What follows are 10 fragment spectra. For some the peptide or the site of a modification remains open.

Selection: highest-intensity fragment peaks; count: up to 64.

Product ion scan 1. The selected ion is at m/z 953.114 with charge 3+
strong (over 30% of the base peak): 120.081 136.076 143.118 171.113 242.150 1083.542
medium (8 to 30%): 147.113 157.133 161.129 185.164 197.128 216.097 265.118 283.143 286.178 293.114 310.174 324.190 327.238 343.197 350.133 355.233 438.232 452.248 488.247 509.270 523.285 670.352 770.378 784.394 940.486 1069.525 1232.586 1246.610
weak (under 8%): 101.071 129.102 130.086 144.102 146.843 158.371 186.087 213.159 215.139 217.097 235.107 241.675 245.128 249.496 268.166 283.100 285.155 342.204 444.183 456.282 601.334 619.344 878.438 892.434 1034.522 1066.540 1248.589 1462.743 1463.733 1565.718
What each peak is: y1 +K (147.113) | y2 +Y (310.174) | y4 +GA (438.232) | y5 +A (509.270) | y7 +NF (770.378) | y9 +GI (940.486) | y10 +E(me) (1083.542) | y11 +Y (1246.610) | y14 +GDF (1565.718) | b2 +AV (171.113) | b3 +A (242.150) | b4 +I (355.233) | b5 +T (456.282) | b6 +Y (619.344) | b9 +TGD (892.434) | y1-H2O (129.102) | y1-NH3 (130.086) | b6-H2O (601.334) | a2 (143.118) | a4 (327.238) | internal QG (186.087) | internal IT-H2O (197.128) | internal IT (215.139) | internal SQ (216.097) | internal AY (235.107) | internal TY (265.118) | internal GIN (285.155) | immonium Q (101.071) | immonium F (120.081) | immonium Y (136.076)
Best candidate: AVAITYTGDGGASQGDFYE(me)GINFAGAYK, probability 55%; AVAITYTGDGGASQGD(me)FYEGINFAGAYK, probability 20%; something unlisted, probability 25%
The peaks do not settle the modification site.

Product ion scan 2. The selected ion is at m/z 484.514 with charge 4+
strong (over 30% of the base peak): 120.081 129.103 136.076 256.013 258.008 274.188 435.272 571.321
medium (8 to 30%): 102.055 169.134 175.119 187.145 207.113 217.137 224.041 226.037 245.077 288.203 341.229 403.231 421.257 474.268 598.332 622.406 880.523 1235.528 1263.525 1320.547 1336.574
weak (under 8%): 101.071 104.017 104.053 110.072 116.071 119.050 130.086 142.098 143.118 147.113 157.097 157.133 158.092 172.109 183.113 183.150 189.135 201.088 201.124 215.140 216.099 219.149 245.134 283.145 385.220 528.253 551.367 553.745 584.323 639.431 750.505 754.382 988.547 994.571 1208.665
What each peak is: y1 +R (175.119) | y2 +V (274.188) | y3 +F (421.257) | y4 +Y (584.323) | b3 +ALR (341.229) | b5 +PI (551.367) | b6 +A (622.406) | b7 +K (750.505) | b9 +DE (994.571) | b11 +VD (1208.665) | y1-NH3 (158.092) | a2 (157.133) | immonium E (102.055) | immonium F (120.081) | immonium Y (136.076)
Best candidate: ALRPIAKDEVDE(me)YFVR, probability 65%; ALRPIAKDEVD(me)EYFVR, probability 10%; ALRPIAKDEVDEYFVR(me), probability 5%; something unlisted, probability 20%
The peaks do not settle the modification site.

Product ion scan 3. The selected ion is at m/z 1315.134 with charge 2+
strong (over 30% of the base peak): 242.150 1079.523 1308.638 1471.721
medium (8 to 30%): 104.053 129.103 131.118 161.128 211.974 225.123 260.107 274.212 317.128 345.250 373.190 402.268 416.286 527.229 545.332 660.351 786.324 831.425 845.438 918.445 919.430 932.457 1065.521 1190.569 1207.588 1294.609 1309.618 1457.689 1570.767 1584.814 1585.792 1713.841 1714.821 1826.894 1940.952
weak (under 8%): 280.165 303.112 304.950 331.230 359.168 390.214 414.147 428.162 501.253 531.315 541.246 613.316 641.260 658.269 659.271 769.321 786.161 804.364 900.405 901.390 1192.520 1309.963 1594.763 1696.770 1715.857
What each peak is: no assignments
Best candidate: unassigned

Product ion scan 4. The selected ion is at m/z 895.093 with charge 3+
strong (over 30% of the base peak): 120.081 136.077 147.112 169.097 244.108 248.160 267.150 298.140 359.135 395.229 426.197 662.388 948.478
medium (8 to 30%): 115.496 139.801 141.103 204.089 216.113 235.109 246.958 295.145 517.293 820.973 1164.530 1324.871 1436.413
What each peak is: y1 +K (147.112) | y2 +T (248.160) | y3 +F (395.229) | y6 +PAV (662.388) | y9 +GND (948.478) | b2 +GW (244.108) | b3 +D (359.135) | a2 (216.113) | internal PA-CO (141.103) | internal PA (169.097) | internal YA (235.109) | internal PAE (298.140) | internal PAEQ (426.197) | immonium F (120.081) | immonium Y (136.077)
Best candidate: GWDAFGLPAEQYALDTGNDPAVFTK, probability 90%

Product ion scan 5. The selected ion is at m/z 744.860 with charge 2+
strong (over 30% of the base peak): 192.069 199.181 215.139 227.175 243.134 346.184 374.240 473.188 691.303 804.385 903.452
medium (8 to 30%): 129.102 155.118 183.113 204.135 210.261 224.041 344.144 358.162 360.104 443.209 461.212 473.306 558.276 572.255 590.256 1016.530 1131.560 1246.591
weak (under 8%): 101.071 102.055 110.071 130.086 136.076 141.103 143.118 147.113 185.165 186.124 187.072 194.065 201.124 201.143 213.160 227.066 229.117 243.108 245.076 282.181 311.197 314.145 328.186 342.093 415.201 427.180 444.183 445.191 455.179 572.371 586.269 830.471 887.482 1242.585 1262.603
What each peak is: y3 +GNR (346.184) | y4 +N(deam) (461.212) | y5 +E (590.256) | y6 +T (691.303) | y7 +I (804.385) | y8 +V (903.452) | y9 +I (1016.530) | y10 +D (1131.560) | y11 +D (1246.591) | b2 +IE (243.134) | b3 +D (358.162) | b4 +D (473.188) | b5 +I (586.269) | y4-NH3 (444.183) | b4-H2O (455.179) | a2 (215.139) | a4 (445.191) | a5 (558.276) | internal IV-CO (185.165) | internal DI-CO (201.124) | internal IV (213.160) | internal ED-H2O (227.066) | internal DI (229.117) | internal ED (245.076) | internal DIV (328.186) | internal EDD-H2O (342.093) | internal DDI (344.144) | internal EDD (360.104) | immonium E (102.055)
Best candidate: IEDDIVITEN(deam)GNR, probability 99%

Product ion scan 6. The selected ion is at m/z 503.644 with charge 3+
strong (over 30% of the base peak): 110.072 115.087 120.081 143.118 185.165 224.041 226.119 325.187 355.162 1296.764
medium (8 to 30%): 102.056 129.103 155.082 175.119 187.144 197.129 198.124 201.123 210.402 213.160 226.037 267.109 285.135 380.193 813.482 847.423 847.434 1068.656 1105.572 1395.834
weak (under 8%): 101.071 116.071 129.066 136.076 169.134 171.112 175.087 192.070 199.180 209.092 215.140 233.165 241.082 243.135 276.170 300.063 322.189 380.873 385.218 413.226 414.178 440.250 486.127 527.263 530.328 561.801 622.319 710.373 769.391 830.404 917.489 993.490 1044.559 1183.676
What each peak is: y1 +R (175.119) | y4 +E(me)IV (530.328) | y7 +PSV (813.482) | y9 +RV (1068.656) | y10 +D (1183.676) | y11 +I (1296.764) | y12 +V (1395.834) | b2 +LV (213.160) | a2 (185.165)
Best candidate: LVIDRVPSVE(me)IVR, probability 85%; something unlisted, probability 15%

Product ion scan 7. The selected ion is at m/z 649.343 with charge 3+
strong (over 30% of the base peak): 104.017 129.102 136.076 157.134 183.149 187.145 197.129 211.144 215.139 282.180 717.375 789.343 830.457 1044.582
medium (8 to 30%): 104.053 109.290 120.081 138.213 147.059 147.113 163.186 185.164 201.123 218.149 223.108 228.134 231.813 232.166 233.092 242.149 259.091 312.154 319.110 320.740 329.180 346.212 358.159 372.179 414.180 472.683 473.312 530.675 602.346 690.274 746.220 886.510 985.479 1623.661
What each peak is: y1 +K (147.113) | y2 +A (218.149) | y3 +Q (346.212) | y5 +E[+14.0157]L (602.346) | y6 +D (717.375) | y7 +I (830.457) | y9 +TL (1044.582) | b3 +C[+71.0371]GS (319.110) | b6 +IEE (690.274) | b7 +V (789.343) | y1-H2O (129.102) | y2-NH3 (201.123) | y3-NH3 (329.180) | b4-H2O (414.180) | a1 (147.059) | internal EEV (358.159)
Best candidate: C[+71.0371]GSIEEVITLIDE[+14.0157]LQAK, probability 35%; something unlisted, probability 65%

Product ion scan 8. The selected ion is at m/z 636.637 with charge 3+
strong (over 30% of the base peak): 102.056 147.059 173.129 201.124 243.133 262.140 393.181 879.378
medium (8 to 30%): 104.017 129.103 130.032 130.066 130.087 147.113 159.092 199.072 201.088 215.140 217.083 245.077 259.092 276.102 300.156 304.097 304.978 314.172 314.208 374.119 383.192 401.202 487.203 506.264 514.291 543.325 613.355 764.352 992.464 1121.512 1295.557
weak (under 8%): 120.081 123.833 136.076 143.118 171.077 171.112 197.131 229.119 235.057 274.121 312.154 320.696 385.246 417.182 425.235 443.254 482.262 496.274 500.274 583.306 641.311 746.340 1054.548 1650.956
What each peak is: y1 +K (147.113) | y2 +D (262.140) | y3 +M (393.181) | y4 +L (506.264) | y6 +EE (764.352) | y7 +D (879.378) | y8 +L (992.464) | y9 +E (1121.512) | y10 +C[+71.0371] (1295.557) | b2 +SL (201.124) | b3 +I (314.208) | b4 +E (443.254) | b5 +A (514.291) | b6 +V (613.355) | y1-H2O (129.103) | y1-NH3 (130.087) | y6-H2O (746.340) | b4-H2O (425.235) | b5-H2O (496.274) | a2 (173.129) | internal AV-CO (143.118) | internal AV (171.112) | internal EA (201.088) | internal IE-CO (215.140) | internal DE-CO (217.083) | internal LD (229.119) | internal IE (243.133) | internal DE (245.077) | internal EE (259.092) | internal VC[+71.0371] (274.121) | internal C[+71.0371]E-CO (276.102) | internal EAV (300.156) | internal C[+71.0371]E (304.097) | internal IEA (314.172) | internal DEE (374.119) | internal C[+71.0371]EL (417.182) | internal ELDE (487.203) | immonium E (102.056)
Best candidate: SLIEAVC[+71.0371]ELDEELMDK, probability 90%

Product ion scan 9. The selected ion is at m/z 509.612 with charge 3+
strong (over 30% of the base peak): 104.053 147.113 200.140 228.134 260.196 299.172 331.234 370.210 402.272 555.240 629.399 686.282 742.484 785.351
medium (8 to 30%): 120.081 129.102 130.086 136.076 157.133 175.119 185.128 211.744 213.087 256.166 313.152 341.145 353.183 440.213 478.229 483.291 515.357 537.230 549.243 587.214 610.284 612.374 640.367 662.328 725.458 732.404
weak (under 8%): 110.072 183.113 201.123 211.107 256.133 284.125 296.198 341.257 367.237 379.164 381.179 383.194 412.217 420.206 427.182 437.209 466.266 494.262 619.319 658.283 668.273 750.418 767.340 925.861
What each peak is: y1 +K (147.113) | y2 +L (260.196) | y3 +A (331.234) | y4 +A (402.272) | y5 +I (515.357) | y6 +N (629.399) | y7 +I (742.484) | b4 (341.145) | b5 +V (440.213) | b6 +D (555.240) | b7 +M (686.282) | b8 +V (785.351) | y1-H2O (129.102) | y1-NH3 (130.086) | y6-NH3 (612.374) | y7-NH3 (725.458) | b6-H2O (537.230) | b7-H2O (668.273) | b8-H2O (767.340) | a4 (313.152) | a5 (412.217) | a7 (658.283) | internal IA-CO (157.133) | internal IA (185.128) | internal IN-CO (200.140) | internal T(-h2o)E (213.087) | internal IN (228.134) | internal IAA (256.166) | internal AT(-h2o)E (284.125) | internal NIA (299.172) | internal NIAA (370.210) | internal AT(-h2o)EV (383.194) | internal T(-h2o)EVD (427.182) | immonium M (104.053)
Best candidate: GAT(-h2o)EVDMVINIAALK, probability 45%; GATEVD(-h2o)MVINIAALK, probability 40%; something unlisted, probability 15%
The peaks do not settle the modification site.

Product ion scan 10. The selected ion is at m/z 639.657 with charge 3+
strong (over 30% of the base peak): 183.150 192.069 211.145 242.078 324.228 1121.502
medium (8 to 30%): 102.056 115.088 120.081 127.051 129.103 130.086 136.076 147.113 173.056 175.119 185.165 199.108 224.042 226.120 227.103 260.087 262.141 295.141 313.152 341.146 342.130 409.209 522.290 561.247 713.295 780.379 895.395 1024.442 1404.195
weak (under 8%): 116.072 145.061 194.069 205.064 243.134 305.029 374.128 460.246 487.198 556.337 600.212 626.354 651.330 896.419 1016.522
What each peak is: y1 +K (147.113) | y2 +D (262.141) | y3 +F (409.209) | y4 +L (522.290) | y5 +E (651.330) | y6 +E (780.379) | y7 +D (895.395) | y8 +E (1024.442) | y9 +P (1121.502) | y9^2 (561.247) | b2 +GD (173.056) | b3 +S (260.087) | y1-H2O (129.103) | y1-NH3 (130.086) | b3-H2O (242.078) | b4-H2O (341.146) | a2 (145.061) | internal PIL (324.228) | internal PED (342.130) | internal PEDEE (600.212) | internal PEDEEL (713.295) | immonium E (102.056) | immonium F (120.081)
Best candidate: GDSVPILLPEDEELFDK picked at isotope +1, probability 99%

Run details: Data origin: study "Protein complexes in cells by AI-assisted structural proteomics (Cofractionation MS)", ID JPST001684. The analysed material came from Bacillus subtilis subsp. subtilis str. 168. The study maps protein–protein interactions in Bacillus subtilis by combining in-cell crosslinking MS, co-fractionation MS and AlphaFold-Multimer structure prediction. In this co-fractionation dataset, lysates of cells crosslinked in vivo with DSSO and of untreated cells (three replicates each) were separated by size exclusion chromatography and fractions analysed by label-free LC-MS/MS to compare co-elution profiles. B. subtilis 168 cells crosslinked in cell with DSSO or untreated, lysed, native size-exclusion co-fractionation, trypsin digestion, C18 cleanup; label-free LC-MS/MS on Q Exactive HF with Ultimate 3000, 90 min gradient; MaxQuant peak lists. Peptides were generated by digestion with trypsin.